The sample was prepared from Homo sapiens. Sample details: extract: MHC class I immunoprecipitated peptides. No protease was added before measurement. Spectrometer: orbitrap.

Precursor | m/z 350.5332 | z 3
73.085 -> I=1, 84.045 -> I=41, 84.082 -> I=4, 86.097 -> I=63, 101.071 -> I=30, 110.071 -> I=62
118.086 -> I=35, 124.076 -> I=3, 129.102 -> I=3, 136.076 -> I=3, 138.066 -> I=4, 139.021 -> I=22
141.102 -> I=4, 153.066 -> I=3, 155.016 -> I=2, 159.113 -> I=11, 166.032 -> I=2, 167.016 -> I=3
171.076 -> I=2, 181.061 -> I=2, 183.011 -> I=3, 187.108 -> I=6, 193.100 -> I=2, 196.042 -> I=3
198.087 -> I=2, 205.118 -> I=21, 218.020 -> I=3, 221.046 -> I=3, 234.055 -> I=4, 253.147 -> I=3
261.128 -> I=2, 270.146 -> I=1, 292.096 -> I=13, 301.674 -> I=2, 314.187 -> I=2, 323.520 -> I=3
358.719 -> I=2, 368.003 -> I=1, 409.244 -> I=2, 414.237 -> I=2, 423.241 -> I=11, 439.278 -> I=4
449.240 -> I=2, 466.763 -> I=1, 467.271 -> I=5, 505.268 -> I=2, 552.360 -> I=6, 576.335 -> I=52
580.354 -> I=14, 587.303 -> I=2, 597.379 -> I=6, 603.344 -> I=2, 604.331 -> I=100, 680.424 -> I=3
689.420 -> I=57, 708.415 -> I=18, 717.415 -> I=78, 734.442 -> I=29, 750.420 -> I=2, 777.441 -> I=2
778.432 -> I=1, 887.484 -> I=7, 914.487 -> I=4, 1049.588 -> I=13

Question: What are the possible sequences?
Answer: HPRGGVIQSV [0.99]

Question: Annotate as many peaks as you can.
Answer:
ion	m/z
y1	118.086
y2	205.118
b5	505.268
b6	604.331
b7	717.415
b8^2	423.241
y2-H2O	187.108
b6-NH3	587.303
b8-H2O^2	414.237
b9-H2O	914.487
a6	576.335
a7	689.420
p	1049.588
int(PRGGV)	467.271
int(PRGGVI)	580.354
Q-NH3 immonium	84.045
L/I immonium	86.097
Q immonium	101.071
H immonium	110.071

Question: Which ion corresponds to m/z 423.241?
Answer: You are looking at b8^2 at m/z 423.241, which corresponds to the first 8 residues (HPRGGVIQ), charge 2+.

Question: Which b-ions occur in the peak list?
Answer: b5, b6, b7 and b8.